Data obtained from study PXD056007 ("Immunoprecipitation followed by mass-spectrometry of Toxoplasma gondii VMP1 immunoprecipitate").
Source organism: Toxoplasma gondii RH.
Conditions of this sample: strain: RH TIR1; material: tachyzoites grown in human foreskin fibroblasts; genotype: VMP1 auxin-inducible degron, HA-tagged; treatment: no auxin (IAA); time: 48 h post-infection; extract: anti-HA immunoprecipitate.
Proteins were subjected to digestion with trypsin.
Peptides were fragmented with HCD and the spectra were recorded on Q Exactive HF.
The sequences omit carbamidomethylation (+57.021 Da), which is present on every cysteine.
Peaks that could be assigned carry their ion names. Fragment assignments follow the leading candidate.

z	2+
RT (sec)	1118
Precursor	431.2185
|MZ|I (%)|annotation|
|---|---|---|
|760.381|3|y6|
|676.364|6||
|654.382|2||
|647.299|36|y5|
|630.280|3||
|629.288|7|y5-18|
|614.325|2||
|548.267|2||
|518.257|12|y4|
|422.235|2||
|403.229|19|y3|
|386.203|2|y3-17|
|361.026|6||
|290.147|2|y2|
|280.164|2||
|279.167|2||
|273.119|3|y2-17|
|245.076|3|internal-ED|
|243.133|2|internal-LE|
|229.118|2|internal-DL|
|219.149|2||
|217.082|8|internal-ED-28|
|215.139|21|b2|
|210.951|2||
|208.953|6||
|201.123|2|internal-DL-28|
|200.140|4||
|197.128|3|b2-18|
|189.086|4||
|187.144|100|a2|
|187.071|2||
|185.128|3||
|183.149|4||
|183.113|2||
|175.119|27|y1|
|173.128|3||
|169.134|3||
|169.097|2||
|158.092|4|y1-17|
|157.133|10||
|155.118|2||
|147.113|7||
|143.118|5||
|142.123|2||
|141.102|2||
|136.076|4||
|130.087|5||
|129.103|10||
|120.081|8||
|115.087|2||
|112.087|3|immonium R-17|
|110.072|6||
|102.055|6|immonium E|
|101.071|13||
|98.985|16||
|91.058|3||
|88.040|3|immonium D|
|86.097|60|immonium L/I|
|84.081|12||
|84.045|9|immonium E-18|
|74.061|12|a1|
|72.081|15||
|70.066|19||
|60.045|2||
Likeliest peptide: TLEDLDR (99%)
Formula: C35H60N10O15 | Calculated mass: 860.4240 Da | Cleavages seen: 6 of 6 | Observed mass: 860.422 Da | Stretches of unproven order: none